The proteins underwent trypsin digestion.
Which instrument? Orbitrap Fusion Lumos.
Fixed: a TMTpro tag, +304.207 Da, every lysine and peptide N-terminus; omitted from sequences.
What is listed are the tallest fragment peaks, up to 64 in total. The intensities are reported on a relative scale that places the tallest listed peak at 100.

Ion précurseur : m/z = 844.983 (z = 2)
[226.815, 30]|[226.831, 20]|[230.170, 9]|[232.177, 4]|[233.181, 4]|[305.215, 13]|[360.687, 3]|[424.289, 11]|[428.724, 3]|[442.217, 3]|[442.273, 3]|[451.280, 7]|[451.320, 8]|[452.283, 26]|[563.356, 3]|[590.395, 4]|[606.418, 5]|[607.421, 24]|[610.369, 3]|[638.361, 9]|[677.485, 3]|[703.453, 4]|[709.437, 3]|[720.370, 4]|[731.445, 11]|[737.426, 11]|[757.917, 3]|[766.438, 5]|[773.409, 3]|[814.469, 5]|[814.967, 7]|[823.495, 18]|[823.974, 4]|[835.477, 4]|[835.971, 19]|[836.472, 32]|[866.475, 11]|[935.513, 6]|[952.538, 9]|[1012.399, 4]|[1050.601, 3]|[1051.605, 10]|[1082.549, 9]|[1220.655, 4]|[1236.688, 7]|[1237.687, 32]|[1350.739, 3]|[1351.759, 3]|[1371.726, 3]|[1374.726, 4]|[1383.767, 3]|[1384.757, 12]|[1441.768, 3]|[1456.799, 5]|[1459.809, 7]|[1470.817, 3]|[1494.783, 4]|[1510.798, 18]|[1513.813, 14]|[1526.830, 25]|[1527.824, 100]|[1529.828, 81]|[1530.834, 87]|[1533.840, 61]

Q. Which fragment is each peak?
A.
y2 +KR 607.42
y4 +SE 823.50
y5 +E 952.54
y6 +V 1051.61
y7 +W 1237.69
b1 +F 452.28
b2 +W 638.36
b3 +V 737.43
b4 +E 866.48
b6 +SE 1082.55
y2-NH3 590.40
y7-NH3 1220.66
a1 424.29
a2 610.37
a3 709.44
precursor-H2O++ 835.97
precursor-NH3++ 836.47
cleaved tag 305.22

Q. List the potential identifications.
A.
1) FWVESEKR (prob. 0.99)

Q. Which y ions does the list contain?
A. y2, y4, y5, y6 and y7.

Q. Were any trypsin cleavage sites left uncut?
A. The chain stayed uncut after K7, which makes 1.